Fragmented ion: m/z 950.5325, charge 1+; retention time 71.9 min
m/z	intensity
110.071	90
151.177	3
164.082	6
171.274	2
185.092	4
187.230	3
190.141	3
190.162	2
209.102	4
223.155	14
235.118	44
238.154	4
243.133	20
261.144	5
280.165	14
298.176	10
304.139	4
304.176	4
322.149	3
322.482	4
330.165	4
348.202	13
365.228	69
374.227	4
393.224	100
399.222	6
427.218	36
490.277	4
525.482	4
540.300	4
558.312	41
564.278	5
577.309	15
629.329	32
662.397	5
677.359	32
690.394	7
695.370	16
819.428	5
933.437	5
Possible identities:
  AAIHPSLEI: 0.99
Molecular formula: C43H71N11O13
Calculated mass: 949.5233 Da
Error: +2.0 ppm
Intensity explained: 85%
Protein match: Phosphoribosyl pyrophosphate synthase-associated protein 2 (PRPSAP2, O60256)
Residues whose order the peaks leave open: A1-I3
Peak assignments:
110.071 imm(H)
185.092 PS internal
235.118 HP internal
243.133 y2-H2O
261.144 y2
280.165 PSL-H2O internal
298.176 PSL internal
304.139 HPS-H2O internal
322.149 HPS internal
330.165 SLE internal
348.202 IHP internal
365.228 a4
374.227 y3
393.224 b4
427.218 PSLE internal
490.277 b5
540.300 y5-H2O
558.312 y5
577.309 b6
662.397 a7
677.359 y6-H2O
690.394 b7
695.370 y6
819.428 b8

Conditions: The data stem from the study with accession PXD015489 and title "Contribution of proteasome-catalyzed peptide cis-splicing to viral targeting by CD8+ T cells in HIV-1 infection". Sample organism: Homo sapiens. The spectra come from peptides that were not subjected to protease digestion. Instrument for these spectra: Orbitrap Fusion Lumos.